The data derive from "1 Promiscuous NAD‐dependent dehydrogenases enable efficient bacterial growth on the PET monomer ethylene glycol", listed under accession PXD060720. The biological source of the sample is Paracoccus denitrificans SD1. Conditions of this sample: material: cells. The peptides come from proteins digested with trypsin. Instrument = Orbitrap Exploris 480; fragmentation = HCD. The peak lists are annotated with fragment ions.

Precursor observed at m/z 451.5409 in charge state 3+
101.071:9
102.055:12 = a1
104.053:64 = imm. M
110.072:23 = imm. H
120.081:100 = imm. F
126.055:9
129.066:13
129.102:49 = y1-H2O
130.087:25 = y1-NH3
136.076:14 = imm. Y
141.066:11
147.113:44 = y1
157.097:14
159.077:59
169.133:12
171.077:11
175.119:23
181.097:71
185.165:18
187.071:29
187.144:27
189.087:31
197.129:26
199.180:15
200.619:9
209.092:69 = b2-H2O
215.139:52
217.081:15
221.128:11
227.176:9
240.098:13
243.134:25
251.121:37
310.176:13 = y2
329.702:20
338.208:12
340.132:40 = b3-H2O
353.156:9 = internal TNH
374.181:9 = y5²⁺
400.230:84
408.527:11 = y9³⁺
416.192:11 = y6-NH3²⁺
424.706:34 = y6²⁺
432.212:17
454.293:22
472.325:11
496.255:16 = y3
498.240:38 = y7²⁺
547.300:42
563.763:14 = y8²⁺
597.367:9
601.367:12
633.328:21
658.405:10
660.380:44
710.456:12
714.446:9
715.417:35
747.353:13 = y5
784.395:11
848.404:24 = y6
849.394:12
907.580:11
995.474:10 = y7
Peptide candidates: {"EPMFTNHWYK": "confident"}
Mods: none | Formula: C64H85N15O16S | Error: -0.8 ppm | Share of listed intensity explained: 40% | Backbone bonds with an ion: 8 of 9 | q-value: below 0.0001 | Source protein: Sulfotransferase (Pden_2009, A1B3K7) | Position in protein: 96-105 | Measured neutral mass: 1351.601 Da